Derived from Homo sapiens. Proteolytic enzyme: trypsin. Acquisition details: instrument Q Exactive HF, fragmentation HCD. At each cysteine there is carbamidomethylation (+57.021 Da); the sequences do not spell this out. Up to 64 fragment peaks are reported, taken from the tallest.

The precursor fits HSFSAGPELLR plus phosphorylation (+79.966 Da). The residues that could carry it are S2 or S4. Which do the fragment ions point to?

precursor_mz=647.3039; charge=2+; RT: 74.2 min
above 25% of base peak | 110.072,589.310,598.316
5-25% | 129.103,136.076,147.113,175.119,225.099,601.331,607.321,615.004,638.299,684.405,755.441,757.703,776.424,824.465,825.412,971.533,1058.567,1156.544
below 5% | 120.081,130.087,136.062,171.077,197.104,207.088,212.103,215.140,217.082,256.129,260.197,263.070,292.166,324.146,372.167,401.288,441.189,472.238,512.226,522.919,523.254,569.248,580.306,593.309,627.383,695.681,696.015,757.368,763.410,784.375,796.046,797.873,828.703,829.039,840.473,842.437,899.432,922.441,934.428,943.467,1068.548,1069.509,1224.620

The site of modification is S4; the peptide is HSFS[Phospho]AGPELLR. b2 at 225.099, b3 at 372.167 and y8 at 922.441: consistent with S4, not with S2.

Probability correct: 99%
Ion assignments: 598.316 parent-H3PO4++, 110.072 imm(H), 225.099 b2, 971.533 y9-H3PO4, 1058.567 y10-H3PO4, 638.299 parent-H2O++, 175.119 y1, 684.405 y6, 824.465 y8-H3PO4, 755.441 y7, 1156.544 y10, 441.189 b4-H3PO4, 627.383 y5, 512.226 b5-H3PO4, 922.441 y8, 197.104 a2, 372.167 b3, 120.081 imm(F), 401.288 y3, 1069.509 y9, 207.088 b2-H2O, 569.248 b6-H3PO4